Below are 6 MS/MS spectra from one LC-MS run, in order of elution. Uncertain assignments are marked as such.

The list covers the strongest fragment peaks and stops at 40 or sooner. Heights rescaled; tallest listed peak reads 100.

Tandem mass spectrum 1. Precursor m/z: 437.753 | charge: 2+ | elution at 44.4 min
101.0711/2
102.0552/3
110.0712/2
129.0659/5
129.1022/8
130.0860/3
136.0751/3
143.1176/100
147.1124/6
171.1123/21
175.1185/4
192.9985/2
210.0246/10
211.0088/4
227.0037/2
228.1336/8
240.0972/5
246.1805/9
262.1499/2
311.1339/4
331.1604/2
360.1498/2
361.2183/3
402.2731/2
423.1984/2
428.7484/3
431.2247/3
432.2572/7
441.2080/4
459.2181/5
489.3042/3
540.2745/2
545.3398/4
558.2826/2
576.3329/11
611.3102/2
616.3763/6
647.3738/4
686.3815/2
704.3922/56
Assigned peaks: none
Sequence: unknown

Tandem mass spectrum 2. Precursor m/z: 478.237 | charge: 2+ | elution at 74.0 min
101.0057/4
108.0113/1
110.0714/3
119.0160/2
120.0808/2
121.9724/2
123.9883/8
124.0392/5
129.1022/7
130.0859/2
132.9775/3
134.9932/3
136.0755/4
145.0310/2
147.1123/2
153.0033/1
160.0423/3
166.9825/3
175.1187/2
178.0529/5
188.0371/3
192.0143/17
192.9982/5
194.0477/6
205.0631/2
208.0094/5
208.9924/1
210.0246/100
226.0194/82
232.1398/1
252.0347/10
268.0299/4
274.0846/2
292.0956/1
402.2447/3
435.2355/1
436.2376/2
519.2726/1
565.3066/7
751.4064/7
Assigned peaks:
* 751.41 = y7
* 565.31 = y5
* 136.08 = imm. Y
* 402.24 = y4
* 274.08 = b3-H2O
* 175.12 = y1
* 205.06 = b2
* 232.14 = y2
* 292.10 = b3
Sequence: GM(+15.99)SVYGLGR (prob. 90%)

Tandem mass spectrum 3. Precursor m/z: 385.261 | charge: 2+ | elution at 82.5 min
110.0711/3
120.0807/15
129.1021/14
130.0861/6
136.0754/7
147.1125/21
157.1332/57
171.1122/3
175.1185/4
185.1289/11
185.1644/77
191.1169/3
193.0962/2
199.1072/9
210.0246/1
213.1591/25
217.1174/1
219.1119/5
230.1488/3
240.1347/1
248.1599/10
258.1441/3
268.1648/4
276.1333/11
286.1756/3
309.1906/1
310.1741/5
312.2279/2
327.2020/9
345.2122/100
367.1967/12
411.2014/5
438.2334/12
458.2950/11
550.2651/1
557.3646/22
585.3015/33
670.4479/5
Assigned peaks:
* 185.16 = a2
* 213.16 = b2
* 557.36 = y5
* 147.11 = y1
* 129.10 = y1-H2O
* 458.30 = y4
* 248.16 = y2
* 130.09 = y1-NH3
* 230.15 = y2-H2O
* 312.23 = b3
Sequence: IVVPLTK (prob. 45%) or IVVLPTK (prob. 10%)

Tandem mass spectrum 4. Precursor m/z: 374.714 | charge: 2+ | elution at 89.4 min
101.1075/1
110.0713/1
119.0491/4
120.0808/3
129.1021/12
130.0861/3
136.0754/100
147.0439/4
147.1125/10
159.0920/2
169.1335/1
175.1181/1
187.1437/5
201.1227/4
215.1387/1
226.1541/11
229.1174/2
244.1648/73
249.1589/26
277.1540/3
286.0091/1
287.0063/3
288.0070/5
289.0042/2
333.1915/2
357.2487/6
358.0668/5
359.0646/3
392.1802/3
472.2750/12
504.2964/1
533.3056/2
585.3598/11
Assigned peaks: none
Sequence: no reliable match

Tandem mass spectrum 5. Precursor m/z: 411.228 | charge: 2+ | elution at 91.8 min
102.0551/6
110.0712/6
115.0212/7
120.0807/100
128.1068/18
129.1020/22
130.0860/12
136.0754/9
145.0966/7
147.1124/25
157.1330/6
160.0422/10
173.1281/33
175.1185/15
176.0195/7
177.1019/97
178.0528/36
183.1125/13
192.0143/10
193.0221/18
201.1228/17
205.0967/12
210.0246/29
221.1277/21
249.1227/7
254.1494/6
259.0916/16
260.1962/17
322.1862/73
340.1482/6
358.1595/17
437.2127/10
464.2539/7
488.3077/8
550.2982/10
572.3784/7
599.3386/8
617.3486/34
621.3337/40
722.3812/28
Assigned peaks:
* 120.08 = imm. F
* 322.19 = y2
* 621.33 = y5
* 173.13 = a2
* 722.38 = y6
* 201.12 = b2
* 175.12 = y1
* 183.11 = b2-H2O
* 437.21 = y3
* 550.30 = y4
* 254.15 = b3-H2O
Sequence: VTAIDFR (prob. 95%)

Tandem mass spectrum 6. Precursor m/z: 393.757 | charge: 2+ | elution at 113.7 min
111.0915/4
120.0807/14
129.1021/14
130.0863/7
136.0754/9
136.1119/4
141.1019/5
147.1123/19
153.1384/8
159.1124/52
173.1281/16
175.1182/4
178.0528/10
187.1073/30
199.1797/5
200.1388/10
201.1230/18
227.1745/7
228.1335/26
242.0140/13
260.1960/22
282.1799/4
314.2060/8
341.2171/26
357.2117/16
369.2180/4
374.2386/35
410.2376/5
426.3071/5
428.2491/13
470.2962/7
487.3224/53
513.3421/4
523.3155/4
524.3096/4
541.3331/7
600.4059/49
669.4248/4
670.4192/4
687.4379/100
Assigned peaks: none
Sequence: not identified

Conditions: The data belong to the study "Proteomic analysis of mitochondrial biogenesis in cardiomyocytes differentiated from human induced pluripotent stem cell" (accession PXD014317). The study covers Homo sapiens and Mus musculus. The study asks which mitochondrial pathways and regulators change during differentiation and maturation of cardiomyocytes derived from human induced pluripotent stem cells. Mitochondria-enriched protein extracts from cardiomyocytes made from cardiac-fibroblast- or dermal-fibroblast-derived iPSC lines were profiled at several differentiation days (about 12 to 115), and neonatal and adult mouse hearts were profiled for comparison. Sample details: material: iPSC-derived cardiomyocytes; time: day 13 of differentiation; extract: mitochondria-enriched protein extract. Digest: trypsin. Run on Q Exactive.